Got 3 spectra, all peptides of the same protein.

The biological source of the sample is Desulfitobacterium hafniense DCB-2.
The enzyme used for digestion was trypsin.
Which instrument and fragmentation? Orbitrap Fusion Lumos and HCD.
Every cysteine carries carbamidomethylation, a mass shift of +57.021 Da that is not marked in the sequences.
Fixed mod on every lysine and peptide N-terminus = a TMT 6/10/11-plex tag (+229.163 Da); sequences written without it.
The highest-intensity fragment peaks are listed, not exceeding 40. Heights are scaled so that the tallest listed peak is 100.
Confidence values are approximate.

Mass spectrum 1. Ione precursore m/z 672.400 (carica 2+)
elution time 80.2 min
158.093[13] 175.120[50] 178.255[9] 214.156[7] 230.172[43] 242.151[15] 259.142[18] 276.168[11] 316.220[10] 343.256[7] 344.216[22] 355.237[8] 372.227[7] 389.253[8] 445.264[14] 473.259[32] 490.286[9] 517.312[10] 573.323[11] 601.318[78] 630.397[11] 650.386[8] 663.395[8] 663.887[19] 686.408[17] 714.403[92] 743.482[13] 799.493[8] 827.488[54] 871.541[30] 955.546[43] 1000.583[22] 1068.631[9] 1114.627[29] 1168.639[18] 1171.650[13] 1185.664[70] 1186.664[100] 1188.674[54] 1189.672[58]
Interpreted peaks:
175.120  y1 +R
276.168  y2 +T
389.253  y3 +L
517.312  y4 +Q
630.397  y5 +I
743.482  y6 +L
871.541  y7 +Q
1000.583  y8 +E
344.216  b1 +N
473.259  b2 +E
601.318  b3 +Q
714.403  b4 +L
827.488  b5 +I
955.546  b6 +Q
1068.631  b7 +L
158.093  y1-NH3
259.142  y2-NH3
372.227  y3-NH3
316.220  a1
445.264  a2
573.323  a3
686.408  a4
799.493  a5
663.395  p-H2O^2
663.887  p-NH3^2
214.156  int(QL-CO)
242.151  int(QL)
355.237  int(QLI)
230.172  cleaved tag
Candidates, best first:
* NEQLIQLTR (confident, 99%)

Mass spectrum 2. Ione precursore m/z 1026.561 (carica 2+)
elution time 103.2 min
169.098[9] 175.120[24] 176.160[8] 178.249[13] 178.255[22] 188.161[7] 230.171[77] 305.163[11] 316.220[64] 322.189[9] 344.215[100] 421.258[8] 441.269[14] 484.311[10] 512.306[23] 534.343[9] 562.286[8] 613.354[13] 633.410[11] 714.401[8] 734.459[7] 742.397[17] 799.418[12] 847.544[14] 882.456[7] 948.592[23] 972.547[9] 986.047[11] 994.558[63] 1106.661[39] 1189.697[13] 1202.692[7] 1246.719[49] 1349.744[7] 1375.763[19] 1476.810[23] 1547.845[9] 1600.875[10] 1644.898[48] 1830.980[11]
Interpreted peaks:
175.120  y1 +R
322.189  y2 +F
421.258  y3 +V
534.343  y4 +L
633.410  y5 +V
734.459  y6 +T
847.544  y7 +L
948.592  y8 +T
1106.661  y10 +GT
344.215  b1 +N
441.269  b2 +P
512.306  b3 +A
613.354  b4 +T
742.397  b5 +E
799.418  b6 +G
305.163  y2-NH3
1189.697  y11-CH4SO
1246.719  y12-CH4SO
1375.763  y13-CH4SO
1476.810  y14-CH4SO
1547.845  y15-CH4SO
1644.898  y16-CH4SO
882.456  b7-CH4SO
316.220  a1
484.311  a3
714.401  a5
994.558  p-CH4SO^2
169.098  int(PA)
230.171  cleaved tag
Candidates, best first:
* NPATEGM(ox)GTTLTVLVFR (confident, 99%)

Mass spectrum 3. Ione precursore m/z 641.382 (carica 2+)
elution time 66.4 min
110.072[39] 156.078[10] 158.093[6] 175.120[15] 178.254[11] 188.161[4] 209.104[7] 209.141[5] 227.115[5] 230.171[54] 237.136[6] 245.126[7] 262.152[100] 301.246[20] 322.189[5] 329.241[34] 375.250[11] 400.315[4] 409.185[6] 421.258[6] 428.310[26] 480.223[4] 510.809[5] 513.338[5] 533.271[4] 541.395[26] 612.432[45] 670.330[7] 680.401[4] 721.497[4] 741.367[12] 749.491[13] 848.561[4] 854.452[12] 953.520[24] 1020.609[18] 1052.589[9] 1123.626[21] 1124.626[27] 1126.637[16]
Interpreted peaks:
175.120  y1 +R
262.152  y2 +S
533.271  y5 +VGD
670.330  y6 +H
741.367  y7 +A
854.452  y8 +L
953.520  y9 +V
329.241  b1 +V
428.310  b2 +V
541.395  b3 +L
612.432  b4 +A
749.491  b5 +H
375.250  b5^2
848.561  b6 +V
1020.609  b8 +GD
510.809  b8^2
158.093  y1-NH3
245.126  y2-NH3
301.246  a1
400.315  a2
721.497  a5
209.104  int(AH)
209.141  int(HV-CO)
237.136  int(HV)
322.189  int(LAH)
409.185  int(HVGD)
421.258  int(VLAH)
110.072  imm(H)
230.171  cleaved tag
Candidates, best first:
* VVLAHVGDSR (confident, 99%)

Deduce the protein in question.
Protein serine/threonine phosphatase (Dhaf_3847, B8FS75).

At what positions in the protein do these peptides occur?
NPATEGMGTTLTVLVFR (89-105), VVLAHVGDSR (109-118), NEQLIQLTR (124-132).

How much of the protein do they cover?
The sequence coverage is 36 of 239 residues, equal to 15%.